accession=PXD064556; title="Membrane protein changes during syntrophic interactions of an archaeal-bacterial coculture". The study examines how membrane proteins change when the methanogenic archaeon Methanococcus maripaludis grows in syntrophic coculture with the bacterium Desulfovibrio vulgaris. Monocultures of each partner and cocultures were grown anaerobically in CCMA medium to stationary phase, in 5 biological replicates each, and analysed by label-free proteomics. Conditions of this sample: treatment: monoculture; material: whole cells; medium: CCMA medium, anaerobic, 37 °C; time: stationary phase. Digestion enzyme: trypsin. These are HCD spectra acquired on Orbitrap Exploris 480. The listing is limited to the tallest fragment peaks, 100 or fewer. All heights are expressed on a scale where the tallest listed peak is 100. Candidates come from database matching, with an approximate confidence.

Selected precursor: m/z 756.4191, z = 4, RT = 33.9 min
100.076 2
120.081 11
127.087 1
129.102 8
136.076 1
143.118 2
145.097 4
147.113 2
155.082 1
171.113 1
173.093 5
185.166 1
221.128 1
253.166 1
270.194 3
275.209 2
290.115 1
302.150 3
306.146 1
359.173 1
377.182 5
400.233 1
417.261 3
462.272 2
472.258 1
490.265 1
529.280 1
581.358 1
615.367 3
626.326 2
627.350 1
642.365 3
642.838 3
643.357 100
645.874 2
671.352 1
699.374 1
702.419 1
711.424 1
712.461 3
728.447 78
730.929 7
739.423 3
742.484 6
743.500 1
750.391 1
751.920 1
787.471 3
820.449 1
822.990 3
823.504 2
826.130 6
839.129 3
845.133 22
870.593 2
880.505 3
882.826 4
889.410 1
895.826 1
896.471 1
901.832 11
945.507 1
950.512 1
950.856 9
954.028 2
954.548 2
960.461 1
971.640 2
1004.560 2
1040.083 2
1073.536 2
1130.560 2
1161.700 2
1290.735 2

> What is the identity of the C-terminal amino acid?
K, that is, lysine.

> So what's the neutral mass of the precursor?
3021.647 Da. Working: subtract the proton mass 1.00728 from the m/z, then multiply by 4.

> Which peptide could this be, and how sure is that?
ATFGIGPGDKATFDALGIEW(+3.99)TKPVGTIKK (0.90)

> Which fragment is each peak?
147.113 [y1], 275.209 [y2], 742.484 [y7], 870.593 [y8], 971.640 [y9], 1161.700 [y10], 581.358 [y10^2], 1290.735 [y11], 645.874 [y11^2], 702.419 [y12^2], 730.929 [y13^2], 787.471 [y14^2], 822.990 [y15^2], 880.505 [y16^2], 954.028 [y17^2], 1004.560 [y18^2], 1040.083 [y19^2], 826.130 [y23^3], 845.133 [y24^3], 882.826 [y25^3], 901.832 [y26^3], 950.856 [y27^3], 173.093 [b2], 377.182 [b4], 490.265 [b5], 129.102 [y1-H2O], 155.082 [b2-H2O], 302.150 [b3-H2O], 359.173 [b4-H2O], 472.258 [b5-H2O], 529.280 [b6-H2O], 626.326 [b7-H2O], 145.097 [a2], 462.272 [a5], 751.920 [p-H2O^4], 306.146 [int. TFG], 120.081 [imm(F)]

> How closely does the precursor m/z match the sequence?
Using the theoretical m/z of 756.4117, one obtains an error of +9.8 ppm.